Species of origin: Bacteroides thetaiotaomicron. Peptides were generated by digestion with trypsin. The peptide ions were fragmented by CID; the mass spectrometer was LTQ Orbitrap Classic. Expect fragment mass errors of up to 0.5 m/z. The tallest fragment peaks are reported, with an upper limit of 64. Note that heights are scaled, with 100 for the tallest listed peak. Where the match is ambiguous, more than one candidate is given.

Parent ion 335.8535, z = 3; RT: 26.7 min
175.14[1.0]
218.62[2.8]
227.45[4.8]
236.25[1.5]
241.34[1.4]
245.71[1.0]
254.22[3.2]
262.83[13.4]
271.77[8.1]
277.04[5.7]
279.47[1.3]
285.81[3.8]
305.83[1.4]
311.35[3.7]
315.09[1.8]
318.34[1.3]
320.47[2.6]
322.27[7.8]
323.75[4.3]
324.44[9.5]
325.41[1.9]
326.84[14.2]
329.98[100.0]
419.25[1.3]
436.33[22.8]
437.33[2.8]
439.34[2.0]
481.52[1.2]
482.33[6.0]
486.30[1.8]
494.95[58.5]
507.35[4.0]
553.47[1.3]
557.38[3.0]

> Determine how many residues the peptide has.
Number of residues: 8.

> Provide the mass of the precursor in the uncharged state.
The expression (m/z − 1.00728) × 3 evaluates to 1004.539 Da.

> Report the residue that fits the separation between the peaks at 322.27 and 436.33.
Subtraction gives 114.06, which matches the residue mass of asparagine (N) (114.04).

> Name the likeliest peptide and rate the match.
  QKEIANFR	99%

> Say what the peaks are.
| m/z | ion |
|---|---|
| 254.22 | y4²⁺ |
| 285.81 | b5²⁺ |
| 322.27 | y2 |
| 329.98 | precursor-H2O³⁺ |
| 436.33 | y3 |
| 437.33 | y3+i |
| 439.34 | y7²⁺ |
| 482.33 | b4-NH3 |
| 507.35 | y4 |

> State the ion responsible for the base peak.
m/z 329.98 = precursor-H2O³⁺; the whole peptide after loss of water.

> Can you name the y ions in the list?
y2, y3, y4 and y7.

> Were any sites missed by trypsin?
1, namely after K2.

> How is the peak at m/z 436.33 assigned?
It is y3 at m/z 436.33: the last 3 residues (NFR), charge 1+.